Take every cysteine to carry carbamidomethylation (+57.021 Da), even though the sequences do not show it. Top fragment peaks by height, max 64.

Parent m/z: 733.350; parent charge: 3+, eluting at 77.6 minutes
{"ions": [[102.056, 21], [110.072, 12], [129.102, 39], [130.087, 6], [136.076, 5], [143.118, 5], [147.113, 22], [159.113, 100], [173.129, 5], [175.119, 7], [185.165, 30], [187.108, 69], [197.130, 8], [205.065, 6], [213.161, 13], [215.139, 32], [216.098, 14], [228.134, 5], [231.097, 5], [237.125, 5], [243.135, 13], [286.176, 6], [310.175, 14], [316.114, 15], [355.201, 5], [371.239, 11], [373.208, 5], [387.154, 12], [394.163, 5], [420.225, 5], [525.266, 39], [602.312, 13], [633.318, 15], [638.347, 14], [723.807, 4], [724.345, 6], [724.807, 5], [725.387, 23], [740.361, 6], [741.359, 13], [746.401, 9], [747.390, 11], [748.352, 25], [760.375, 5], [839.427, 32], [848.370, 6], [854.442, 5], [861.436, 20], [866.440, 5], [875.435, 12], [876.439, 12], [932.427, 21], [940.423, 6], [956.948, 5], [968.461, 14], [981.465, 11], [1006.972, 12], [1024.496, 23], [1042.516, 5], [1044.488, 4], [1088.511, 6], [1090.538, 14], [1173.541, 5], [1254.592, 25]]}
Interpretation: SVVSLKN[Deamidated]EEENENSISQYK (45%); or SVVSLKNEEEN[Deamidated]ENSISQYK (45%)
From protein: Small ribosomal subunit protein mS35 (MRPS35, P82673) | Protein positions: 295-313 | Precursor neutral mass: 2197.028 Da
Fragment matches (first sequence):
- immonium E, 102.056
- y1-H2O, 129.102
- y1-NH3, 130.087
- immonium Y, 136.076
- y1, 147.113
- a2, 159.113
- b2, 187.108
- b3, 286.176
- y2, 310.175
- b4-H2O, 355.201
- b4, 373.208
- y3-H2O, 420.225
- y4, 525.266
- y5, 638.347
- y6, 725.387
- y7, 839.427
- y14-NH3++, 848.370
- y16++, 956.948
- y8, 968.461

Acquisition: The sample comes from Homo sapiens. Conditions of this sample: strain: MCF7; material: cell line. Digestion protease: trypsin. Fragmentation mode: HCD.